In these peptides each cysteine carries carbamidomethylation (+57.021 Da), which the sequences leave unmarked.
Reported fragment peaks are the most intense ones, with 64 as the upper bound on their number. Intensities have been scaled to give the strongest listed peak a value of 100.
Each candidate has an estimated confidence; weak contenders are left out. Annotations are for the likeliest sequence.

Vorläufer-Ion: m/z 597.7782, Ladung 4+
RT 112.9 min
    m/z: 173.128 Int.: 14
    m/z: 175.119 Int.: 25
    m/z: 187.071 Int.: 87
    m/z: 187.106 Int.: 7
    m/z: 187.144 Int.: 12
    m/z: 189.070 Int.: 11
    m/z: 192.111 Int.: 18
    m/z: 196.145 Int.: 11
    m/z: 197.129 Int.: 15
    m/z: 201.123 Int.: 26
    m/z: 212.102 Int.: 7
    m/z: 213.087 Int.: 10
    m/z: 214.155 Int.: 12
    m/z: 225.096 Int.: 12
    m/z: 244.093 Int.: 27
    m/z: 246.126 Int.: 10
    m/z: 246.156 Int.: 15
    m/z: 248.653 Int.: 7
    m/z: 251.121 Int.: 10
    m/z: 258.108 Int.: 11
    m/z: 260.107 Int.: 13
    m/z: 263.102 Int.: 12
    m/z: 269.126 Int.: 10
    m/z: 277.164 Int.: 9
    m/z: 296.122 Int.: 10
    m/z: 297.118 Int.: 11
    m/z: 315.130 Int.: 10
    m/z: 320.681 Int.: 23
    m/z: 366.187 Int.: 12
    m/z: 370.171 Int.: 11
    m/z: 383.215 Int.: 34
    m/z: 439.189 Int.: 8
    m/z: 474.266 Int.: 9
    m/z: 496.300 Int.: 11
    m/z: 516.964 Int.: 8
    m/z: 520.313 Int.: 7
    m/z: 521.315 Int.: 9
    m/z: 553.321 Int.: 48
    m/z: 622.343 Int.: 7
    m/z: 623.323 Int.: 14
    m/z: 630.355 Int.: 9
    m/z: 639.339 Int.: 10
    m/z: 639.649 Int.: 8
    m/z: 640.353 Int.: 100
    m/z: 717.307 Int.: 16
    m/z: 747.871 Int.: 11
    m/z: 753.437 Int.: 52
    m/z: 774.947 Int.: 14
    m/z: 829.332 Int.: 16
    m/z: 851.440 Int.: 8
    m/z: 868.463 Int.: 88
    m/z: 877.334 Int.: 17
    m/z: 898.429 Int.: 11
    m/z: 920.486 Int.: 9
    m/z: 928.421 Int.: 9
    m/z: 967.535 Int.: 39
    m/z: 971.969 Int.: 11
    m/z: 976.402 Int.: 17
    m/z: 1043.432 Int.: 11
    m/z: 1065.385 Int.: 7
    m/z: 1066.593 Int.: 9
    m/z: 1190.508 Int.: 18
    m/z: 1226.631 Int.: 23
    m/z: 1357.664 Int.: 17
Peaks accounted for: [(175.119, "y_1 +R"), (246.156, "y_2 +A"), (383.215, "y_3 +H"), (192.111, "y_3^2+"), (496.300, "y_4 +I"), (248.653, "y_4^2+"), (553.321, "y_5 +G"), (277.164, "y_5^2+"), (640.353, "y_6 +S"), (320.681, "y_6^2+"), (753.437, "y_7 +L"), (868.463, "y_8 +D"), (967.535, "y_9 +V"), (1066.593, "y_10 +V"), (1226.631, "y_11 +C"), (1357.664, "y_12 +M"), (747.871, "y_13^2+ +H"), (898.429, "y_16^2+ +DVS"), (971.969, "y_17^2+ +F"), (187.071, "b_2 +AD"), (258.108, "b_3 +A"), (315.130, "b_4 +G"), (366.187, "y_3-NH3"), (622.343, "y_6-H2O"), (623.323, "y_6-NH3"), (851.440, "y_8-NH3"), (297.118, "b_4-H2O"), (173.128, "internal-LS-CO"), (187.106, "internal-VS"), (189.070, "internal-GM"), (201.123, "internal-LS"), (225.096, "internal-SH"), (244.093, "internal-DAG"), (260.107, "internal-CV"), (263.102, "internal-FD")]
Best hit: ADAGMFDVSHMCVVDLSGIHAR, probability 99%
Molecular formula: C100H158N30O32S3
Intensity explained: 72%
Bond coverage: 18 of 21
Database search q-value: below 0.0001
Protein match: Aminomethyltransferase (gcvT, Q1LHM4)
Species: Cupriavidus metallidurans
Neutral mass: 2387.084 Da

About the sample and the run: Biological source: Cupriavidus metallidurans CH34. Enzyme: trypsin. Acquired on Orbitrap Exploris 480 with HCD.